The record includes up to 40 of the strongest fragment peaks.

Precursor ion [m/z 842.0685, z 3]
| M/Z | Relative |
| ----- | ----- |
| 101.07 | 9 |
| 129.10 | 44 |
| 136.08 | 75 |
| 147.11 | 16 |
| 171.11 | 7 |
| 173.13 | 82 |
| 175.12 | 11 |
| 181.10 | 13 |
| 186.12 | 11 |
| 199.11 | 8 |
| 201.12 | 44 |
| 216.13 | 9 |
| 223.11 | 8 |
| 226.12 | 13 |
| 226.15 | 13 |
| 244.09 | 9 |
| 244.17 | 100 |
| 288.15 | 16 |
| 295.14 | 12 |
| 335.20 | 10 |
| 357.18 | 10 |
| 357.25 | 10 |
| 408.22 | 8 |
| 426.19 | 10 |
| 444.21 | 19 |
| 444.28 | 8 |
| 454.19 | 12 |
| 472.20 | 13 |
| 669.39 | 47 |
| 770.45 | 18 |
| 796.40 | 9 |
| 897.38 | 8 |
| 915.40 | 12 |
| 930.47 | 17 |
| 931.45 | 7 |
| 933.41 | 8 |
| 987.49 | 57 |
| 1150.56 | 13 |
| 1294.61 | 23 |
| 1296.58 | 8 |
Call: SISSSPSEGTPTVGSYGC[Carbamidomethyl]TPQSLPK 99%
Modified residues: carbamidomethylation on C18
Elemental formula: C106H170N28O41S
Theoretical neutral mass: 2523.1799 Da
Share of listed intensity explained: 86%
Protein: La-related protein 1 (LARP1, Q6PKG0)
Residues: 847-871
Species: Homo sapiens
Precursor neutral mass: 2523.184 Da
What each peak is: {"101.07": "imm(Q)", "129.10": "y1-H2O", "136.08": "imm(Y)", "147.11": "y1", "171.11": "internal TP-CO", "173.13": "a2", "181.10": "internal TP-H2O", "199.11": "internal TP", "201.12": "b2", "226.12": "internal PQ", "226.15": "y2-H2O", "244.17": "y2", "288.15": "b3", "335.20": "y6++", "357.18": "b4-H2O", "357.25": "y3", "444.21": "b5-H2O", "444.28": "y4", "472.20": "internal PSEGT", "669.39": "y6", "770.45": "y7", "796.40": "y15++", "915.40": "b10-H2O", "930.47": "y8", "933.41": "b10", "987.49": "y9", "1150.56": "y10", "1294.61": "y12"}

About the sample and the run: Sample organism: Homo sapiens. The sample: strain: primary erythroid progenitor (CFU-E) cells; material: whole cell lysate; clinical group: healthy donor; treatment: unstimulated, growth factor deprived; method: label-free LC-MS/MS, Q Exactive. These are HCD spectra.